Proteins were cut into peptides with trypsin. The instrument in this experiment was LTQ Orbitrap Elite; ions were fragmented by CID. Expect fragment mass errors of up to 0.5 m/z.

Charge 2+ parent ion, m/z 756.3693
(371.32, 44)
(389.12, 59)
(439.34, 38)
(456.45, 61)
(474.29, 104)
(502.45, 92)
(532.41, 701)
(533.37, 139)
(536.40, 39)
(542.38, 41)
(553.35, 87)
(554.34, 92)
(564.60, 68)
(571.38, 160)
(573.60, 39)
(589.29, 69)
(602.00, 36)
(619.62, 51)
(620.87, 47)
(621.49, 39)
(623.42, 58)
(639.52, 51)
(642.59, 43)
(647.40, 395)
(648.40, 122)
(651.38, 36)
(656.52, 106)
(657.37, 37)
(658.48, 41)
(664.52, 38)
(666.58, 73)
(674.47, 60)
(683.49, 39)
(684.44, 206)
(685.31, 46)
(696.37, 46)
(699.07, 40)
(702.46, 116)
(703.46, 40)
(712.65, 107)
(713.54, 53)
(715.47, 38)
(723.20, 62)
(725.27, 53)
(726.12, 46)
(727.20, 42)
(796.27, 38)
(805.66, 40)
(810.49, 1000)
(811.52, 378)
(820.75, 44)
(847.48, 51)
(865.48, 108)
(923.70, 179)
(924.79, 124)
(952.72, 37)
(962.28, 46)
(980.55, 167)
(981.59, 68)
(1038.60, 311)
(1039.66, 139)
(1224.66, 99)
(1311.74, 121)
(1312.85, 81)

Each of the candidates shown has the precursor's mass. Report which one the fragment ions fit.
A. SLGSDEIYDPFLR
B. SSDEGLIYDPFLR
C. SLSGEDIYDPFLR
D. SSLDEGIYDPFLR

Candidate C. Matches among the b and y ions: 12 for A, 10 for B, 14 for C and 10 for D.

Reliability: 99%
Annotated peaks:
474.29 b5
532.41 y4
533.37 y4 iso1
571.38 b6-H2O
589.29 b6
647.40 y5
648.40 y5 iso1
656.52 y11(2+)
684.44 b7-H2O
685.31 b7-H2O iso1
702.46 b7
703.46 b7 iso1
810.49 y6
811.52 y6 iso1
847.48 b8-H2O
865.48 b8
923.70 y7
924.79 y7 iso1
980.55 b9
981.59 b9 iso1
1038.60 y8
1039.66 y8 iso1
1224.66 y10 or b11
1311.74 y11
1312.85 y11 iso1